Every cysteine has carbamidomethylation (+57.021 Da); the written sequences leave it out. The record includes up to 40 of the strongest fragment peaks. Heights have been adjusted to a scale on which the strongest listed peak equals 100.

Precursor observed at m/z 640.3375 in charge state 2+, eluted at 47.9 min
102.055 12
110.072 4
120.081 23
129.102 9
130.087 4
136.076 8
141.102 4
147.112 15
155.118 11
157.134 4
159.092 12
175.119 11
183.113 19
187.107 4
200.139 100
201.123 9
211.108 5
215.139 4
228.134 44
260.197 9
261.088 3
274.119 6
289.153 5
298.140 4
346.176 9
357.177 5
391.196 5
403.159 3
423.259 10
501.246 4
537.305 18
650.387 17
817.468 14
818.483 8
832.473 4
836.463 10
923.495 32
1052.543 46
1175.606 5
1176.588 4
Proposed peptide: NLESWLNYLK
Certainty: near certain
Other possibilities: none in contention
Formula: C60H90N14O17 | Precursor mass error: -0.3 ppm | Protein: Guanine nucleotide-binding protein-like 3 (GNL3, Q9BVP2) | Location: 187-196 | Taxon: Homo sapiens | Measured neutral mass: 1278.660 Da | Order taken from the database: N1-L2
Peaks accounted for: 102.055 (immonium E); 129.102 (y1-H2O); 130.087 (y1-NH3); 136.076 (immonium Y); 147.112 (y1); 159.092 (immonium W); 200.139 (a2); 211.108 (b2-NH3); 228.134 (b2); 260.197 (y2); 274.119 (internal SW); 357.177 (b3); 391.196 (internal LNY); 403.159 (internal ESW); 423.259 (y3); 501.246 (internal SWLN); 537.305 (y4); 650.387 (y5); 836.463 (y6); 923.495 (y7); 1052.543 (y8)

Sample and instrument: The sample was sourced from Homo sapiens. Conditions of this sample: run type: fraction series; strain: Hep3B; material: cells; health: hepatocellular carcinoma; method: Q Exactive, data-dependent LC-MS/MS; fraction: fraction 17. Ion dissociation was performed by HCD.